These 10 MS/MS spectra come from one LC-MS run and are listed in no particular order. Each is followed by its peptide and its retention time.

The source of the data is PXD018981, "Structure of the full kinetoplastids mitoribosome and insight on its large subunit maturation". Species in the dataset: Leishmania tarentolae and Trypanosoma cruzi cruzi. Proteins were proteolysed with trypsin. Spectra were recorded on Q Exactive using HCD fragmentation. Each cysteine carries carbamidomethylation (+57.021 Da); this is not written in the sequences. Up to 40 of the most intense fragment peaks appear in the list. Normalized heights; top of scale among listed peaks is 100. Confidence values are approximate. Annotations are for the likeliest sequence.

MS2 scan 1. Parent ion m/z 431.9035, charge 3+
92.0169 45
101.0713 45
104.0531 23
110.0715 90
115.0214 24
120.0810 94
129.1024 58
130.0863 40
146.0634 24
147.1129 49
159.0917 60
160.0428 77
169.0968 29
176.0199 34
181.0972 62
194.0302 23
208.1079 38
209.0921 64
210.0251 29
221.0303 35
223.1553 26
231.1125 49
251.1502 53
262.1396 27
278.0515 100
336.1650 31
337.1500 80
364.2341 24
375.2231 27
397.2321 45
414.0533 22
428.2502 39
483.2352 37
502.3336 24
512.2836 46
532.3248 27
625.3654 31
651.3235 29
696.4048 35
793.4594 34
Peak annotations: 147.11 y1 +K | 262.14 y2 +D | 375.22 y3 +I | 512.28 y4 +H | 625.37 y5 +I | 696.40 y6 +A | 793.46 y7 +P | 397.23 y7^2 | 129.10 y1-H2O | 130.09 y1-NH3 | 208.11 b2-H2O | 209.09 b2-NH3 | 336.17 b3-H2O | 337.15 b3-NH3 | 483.24 b4-H2O | 651.32 b6-H2O | 101.07 a1 | 169.10 int PA | 223.16 int IH-CO | 251.15 int IH | 364.23 int IHI | 532.32 int PAIHI | 110.07 immonium H | 120.08 immonium F
Peptide call: QPQFPAIHIDK [firm]
Recorded at 85.7 min

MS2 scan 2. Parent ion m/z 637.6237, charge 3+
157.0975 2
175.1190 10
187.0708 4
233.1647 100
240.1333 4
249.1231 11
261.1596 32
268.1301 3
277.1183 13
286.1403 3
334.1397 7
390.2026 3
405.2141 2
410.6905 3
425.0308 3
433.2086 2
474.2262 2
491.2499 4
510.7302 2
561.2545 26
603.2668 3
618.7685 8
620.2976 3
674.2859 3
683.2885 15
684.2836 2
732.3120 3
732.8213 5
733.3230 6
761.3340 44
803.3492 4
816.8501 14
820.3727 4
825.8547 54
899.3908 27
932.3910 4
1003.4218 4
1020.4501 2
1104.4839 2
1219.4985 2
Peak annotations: 175.12 y1 +R | 491.25 y3 +CR | 620.30 y4 +E | 820.37 y6 +AE | 410.69 y6^2 | 1020.45 y8 +AE | 510.73 y8^2 | 561.25 y9^2 +T | 618.77 y10^2 +D | 683.29 y11^2 +E | 732.82 y12^2 +V | 761.33 y13^2 +G | 825.85 y14^2 +E | 899.39 y15^2 +F | 261.16 b2 +IF | 390.20 b3 +E | 474.23 y3-NH3 | 603.27 y4-NH3 | 732.31 y5-NH3 | 803.35 y6-NH3 | 932.39 y7-NH3 | 1003.42 y8-NH3 | 1104.48 y9-NH3 | 1219.50 y10-NH3 | 674.29 y11-H2O^2 | 816.85 y14-H2O^2 | 233.16 a2 | 157.10 int GV | 187.07 int EG | 249.12 int FE-CO | 268.13 int EGV-H2O | 277.12 int FE | 286.14 int EGV | 334.14 int FEG | 433.21 int FEGV | 733.32 y12^2+i
Peptide call: IFEGVEDTAEAEECRR [firm]
Recorded at 84.9 min

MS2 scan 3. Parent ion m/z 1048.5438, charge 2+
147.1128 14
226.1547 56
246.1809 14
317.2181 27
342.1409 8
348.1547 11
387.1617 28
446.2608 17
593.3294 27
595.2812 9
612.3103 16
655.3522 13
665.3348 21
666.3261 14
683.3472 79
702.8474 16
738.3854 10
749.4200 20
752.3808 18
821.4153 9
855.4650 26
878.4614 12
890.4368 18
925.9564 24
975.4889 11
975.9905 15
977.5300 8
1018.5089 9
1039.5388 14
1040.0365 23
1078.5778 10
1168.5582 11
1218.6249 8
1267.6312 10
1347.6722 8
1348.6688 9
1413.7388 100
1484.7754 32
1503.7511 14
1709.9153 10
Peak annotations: 147.11 y1 +K | 246.18 y2 +V | 317.22 y3 +A | 446.26 y4 +E | 593.33 y5 +F | 749.42 y7 +GV | 878.46 y8 +E | 977.53 y9 +V | 1078.58 y10 +T | 1413.74 y13 +PTH | 1484.78 y14 +A | 1709.92 y16 +PK | 855.47 y16^2 | 387.16 b4 | 612.31 b6 +PK | 683.35 b7 +A | 1018.51 b10 +PTH | 1218.62 b12 +TV | 1347.67 b13 +E | 702.85 b14^2 +G | 1503.75 b15 +V | 752.38 b15^2 | 890.44 b17^2 +FE | 925.96 b18^2 +A | 975.49 b19^2 +V | 595.28 b6-NH3 | 665.33 b7-H2O | 666.33 b7-NH3 | 655.35 a7 | 1039.54 p-H2O^2 | 1040.04 p-NH3^2 | 226.15 int PK | 348.15 int FEA | 975.99 b19^2+i | 1348.67 b13+i
Peptide call: ASNNPKAPTHTVEGVFEAVK [firm]
Recorded at 81.6 min

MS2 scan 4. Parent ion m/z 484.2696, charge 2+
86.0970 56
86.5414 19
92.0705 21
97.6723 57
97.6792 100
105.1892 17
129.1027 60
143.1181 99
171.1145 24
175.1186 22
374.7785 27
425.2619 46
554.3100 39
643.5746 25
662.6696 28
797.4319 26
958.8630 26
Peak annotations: 175.12 y1 +R | 425.26 y3 +HL | 554.31 y4 +E | 797.43 y6 +DK | 171.11 b2 +GL | 143.12 a2 | 86.10 immonium L/I
Peptide call: GLDKEHLR [firm]
Recorded at 23.5 min

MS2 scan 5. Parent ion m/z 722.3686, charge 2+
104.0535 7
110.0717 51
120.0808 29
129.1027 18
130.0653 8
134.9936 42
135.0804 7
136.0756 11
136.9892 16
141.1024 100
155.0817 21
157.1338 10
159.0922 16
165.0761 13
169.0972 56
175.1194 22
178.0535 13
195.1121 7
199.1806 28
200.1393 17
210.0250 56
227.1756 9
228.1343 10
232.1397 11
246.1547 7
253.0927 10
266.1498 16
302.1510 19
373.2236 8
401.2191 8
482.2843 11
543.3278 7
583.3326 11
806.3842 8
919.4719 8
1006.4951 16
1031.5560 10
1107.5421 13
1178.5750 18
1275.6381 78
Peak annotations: 175.12 y1 +R | 806.38 y6 | 919.47 y7 +I | 1006.50 y8 +S | 1107.54 y9 +T | 1178.58 y10 +A | 1275.64 y11 +P | 169.10 b2 +AP | 266.15 b3 +P | 141.10 a2 | 195.11 int PP | 120.08 immonium F | 136.08 immonium Y
Peptide call: APPATSISFSFYR [firm]
Recorded at 120.6 min

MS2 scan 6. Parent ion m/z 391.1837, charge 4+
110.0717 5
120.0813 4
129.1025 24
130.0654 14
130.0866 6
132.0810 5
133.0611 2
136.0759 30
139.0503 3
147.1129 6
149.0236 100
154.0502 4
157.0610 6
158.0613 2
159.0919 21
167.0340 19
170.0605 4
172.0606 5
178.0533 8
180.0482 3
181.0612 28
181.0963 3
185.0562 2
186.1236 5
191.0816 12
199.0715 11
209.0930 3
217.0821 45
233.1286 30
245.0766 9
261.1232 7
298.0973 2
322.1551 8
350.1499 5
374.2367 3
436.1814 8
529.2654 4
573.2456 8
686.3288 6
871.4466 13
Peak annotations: 147.11 y1 +K | 436.18 y3 +CE | 573.25 y4 +H | 686.33 y5 +L | 871.45 y7 +GK | 529.27 y8^2 +W | 245.08 b2 +DE | 129.10 y1-H2O | 130.09 y1-NH3 | 217.08 a2 | 110.07 immonium H | 136.08 immonium Y | 159.09 immonium W
Peptide call: DEPYWGKLHCEK [firm]
Recorded at 67.7 min

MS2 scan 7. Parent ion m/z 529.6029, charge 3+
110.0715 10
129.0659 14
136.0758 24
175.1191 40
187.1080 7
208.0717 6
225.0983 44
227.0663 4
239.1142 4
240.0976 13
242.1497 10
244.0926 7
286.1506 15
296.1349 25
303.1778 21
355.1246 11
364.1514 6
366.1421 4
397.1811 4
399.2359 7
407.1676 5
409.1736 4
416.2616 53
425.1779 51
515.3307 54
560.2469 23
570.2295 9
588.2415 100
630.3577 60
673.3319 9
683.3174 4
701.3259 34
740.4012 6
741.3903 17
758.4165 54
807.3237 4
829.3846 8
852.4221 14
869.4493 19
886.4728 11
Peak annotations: 175.12 y1 +R | 303.18 y2 +Q | 416.26 y3 +L | 515.33 y4 +V | 630.36 y5 +D | 758.42 y6 +Q | 886.47 y7 +Q | 225.10 b2 +SH | 296.13 b3 +A | 425.18 b4 +E | 588.24 b5 +Y | 701.33 b6 +I | 829.38 b7 +Q | 286.15 y2-NH3 | 399.24 y3-NH3 | 740.40 y6-H2O | 741.39 y6-NH3 | 869.45 y7-NH3 | 407.17 b4-H2O | 570.23 b5-H2O | 683.32 b6-H2O | 397.18 a4 | 560.25 a5 | 673.33 a6 | 242.15 int IQ | 244.09 int QD | 364.15 int AEY | 110.07 immonium H | 136.08 immonium Y
Peptide call: SHAEYIQQDVLQR [firm]
Recorded at 71.8 min

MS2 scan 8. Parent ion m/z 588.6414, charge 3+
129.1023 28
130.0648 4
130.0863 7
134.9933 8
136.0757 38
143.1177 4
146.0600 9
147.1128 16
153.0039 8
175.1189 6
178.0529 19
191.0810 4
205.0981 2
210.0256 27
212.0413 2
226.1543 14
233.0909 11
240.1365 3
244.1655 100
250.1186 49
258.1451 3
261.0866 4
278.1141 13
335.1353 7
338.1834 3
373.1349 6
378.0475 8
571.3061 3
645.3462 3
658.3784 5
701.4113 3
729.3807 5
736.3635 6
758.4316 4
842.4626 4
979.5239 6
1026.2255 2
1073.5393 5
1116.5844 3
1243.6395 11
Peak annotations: 147.11 y1 +K | 244.17 y2 +P | 729.38 y6 | 842.46 y7 +I | 979.52 y8 +H | 1116.58 y9 +H | 278.11 b2 +NY | 335.14 b3 +G | 129.10 y1-H2O | 130.09 y1-NH3 | 226.15 y2-H2O | 261.09 b2-NH3 | 250.12 a2 | 240.14 int GLS-H2O | 258.15 int GLS | 338.18 int SLH | 373.13 int QED | 136.08 immonium Y
Peptide call: NYGLSLHHIIQEDPK [firm]
Recorded at 87.6 min

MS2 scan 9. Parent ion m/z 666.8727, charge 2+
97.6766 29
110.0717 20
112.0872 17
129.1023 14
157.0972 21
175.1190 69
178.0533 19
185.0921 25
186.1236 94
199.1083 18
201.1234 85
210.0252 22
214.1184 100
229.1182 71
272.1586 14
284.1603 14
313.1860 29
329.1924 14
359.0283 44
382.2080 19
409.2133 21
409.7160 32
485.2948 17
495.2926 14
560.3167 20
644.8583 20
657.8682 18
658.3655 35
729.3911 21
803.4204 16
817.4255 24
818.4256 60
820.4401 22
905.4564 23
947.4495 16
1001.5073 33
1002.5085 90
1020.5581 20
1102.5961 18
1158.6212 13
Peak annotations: 175.12 y1 +R | 485.29 y4 +PGR | 820.44 y7 +FST | 1020.56 y9 +SL | 560.32 y10^2 +V | 214.12 b2 +NV | 313.19 b3 +V | 1158.62 b11 | 803.42 y7-NH3 | 1102.60 y10-NH3 | 382.21 b4-H2O | 495.29 b5-H2O | 729.39 b7-H2O | 186.12 a2 | 657.87 p-H2O^2 | 658.37 p-NH3^2 | 199.11 int TP | 201.12 int SL | 112.09 immonium R-NH3
Peptide call: NVVSLFSTPGRR [firm]
Recorded at 85.5 min

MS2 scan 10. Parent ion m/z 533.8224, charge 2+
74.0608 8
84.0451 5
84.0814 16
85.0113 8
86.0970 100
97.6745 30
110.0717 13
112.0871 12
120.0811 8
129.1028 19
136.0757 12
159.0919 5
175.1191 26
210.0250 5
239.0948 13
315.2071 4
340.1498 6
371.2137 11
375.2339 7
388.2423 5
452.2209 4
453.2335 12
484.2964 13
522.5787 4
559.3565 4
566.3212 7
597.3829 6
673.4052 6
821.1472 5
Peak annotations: 175.12 y1 +R | 388.24 y3 +GR | 340.15 b3 +[-17.0265]-QLD | 453.23 b4 +L | 566.32 b5 +L | 371.21 y3-NH3 | 484.30 y4-NH3 | 597.38 y5-NH3 | 84.05 a1 | 86.10 immonium L/I | 112.09 immonium R-NH3
Peptide call: [-17.0265]-QLDLLLGRR [firm]
Recorded at 129.7 min